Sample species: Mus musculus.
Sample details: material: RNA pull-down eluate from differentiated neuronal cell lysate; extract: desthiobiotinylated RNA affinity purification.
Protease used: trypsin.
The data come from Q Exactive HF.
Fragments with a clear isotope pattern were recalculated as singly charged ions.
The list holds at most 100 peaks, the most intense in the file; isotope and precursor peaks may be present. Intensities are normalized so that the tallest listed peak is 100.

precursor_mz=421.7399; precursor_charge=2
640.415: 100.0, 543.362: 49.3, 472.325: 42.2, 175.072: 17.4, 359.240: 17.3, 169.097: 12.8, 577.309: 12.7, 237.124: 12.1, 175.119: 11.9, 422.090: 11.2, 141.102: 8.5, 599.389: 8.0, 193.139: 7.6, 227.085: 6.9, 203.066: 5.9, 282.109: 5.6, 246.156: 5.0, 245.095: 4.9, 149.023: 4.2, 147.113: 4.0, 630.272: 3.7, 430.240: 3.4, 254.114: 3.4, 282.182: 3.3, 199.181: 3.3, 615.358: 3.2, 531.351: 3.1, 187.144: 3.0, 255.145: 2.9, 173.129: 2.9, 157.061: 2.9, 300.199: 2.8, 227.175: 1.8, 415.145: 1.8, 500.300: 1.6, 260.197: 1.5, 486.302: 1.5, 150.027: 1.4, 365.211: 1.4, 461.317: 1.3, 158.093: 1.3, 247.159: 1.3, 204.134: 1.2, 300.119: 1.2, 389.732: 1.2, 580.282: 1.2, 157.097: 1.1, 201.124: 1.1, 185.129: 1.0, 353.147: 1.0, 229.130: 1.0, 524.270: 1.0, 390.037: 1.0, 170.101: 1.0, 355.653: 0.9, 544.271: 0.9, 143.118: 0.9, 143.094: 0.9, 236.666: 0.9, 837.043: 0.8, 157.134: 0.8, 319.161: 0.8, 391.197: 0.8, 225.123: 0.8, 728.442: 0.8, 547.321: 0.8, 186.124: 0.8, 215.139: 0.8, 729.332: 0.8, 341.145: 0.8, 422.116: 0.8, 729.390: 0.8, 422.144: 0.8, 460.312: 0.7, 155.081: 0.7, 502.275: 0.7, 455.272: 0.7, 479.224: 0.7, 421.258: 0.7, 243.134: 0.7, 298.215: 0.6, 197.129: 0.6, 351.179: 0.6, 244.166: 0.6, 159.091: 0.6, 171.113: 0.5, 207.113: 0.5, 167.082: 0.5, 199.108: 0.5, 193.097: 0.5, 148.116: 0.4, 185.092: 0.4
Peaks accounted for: 640.415 is y6; 543.362 is y5; 472.325 is y4; 175.072 is a2; 359.240 is y3; 169.097 is internal PA; 175.119 is y1; 141.102 is internal PA-28; 203.066 is b2; 282.109 is b3-18; 246.156 is y2; 282.182 is internal PAL; 199.181 is internal LL-28; 227.175 is internal LL; 158.093 is y1-17; 247.159 is y2 isotope; 300.119 is b3; 185.129 is internal AL; 353.147 is b4-18; 229.130 is y2-17; 170.101 is internal PA isotope; 236.666 is y4^2; 157.134 is internal AL-28; 298.215 is internal ALL
Proposed peptides:
- SDPALLAR | tentative
- DSPALIAR | tentative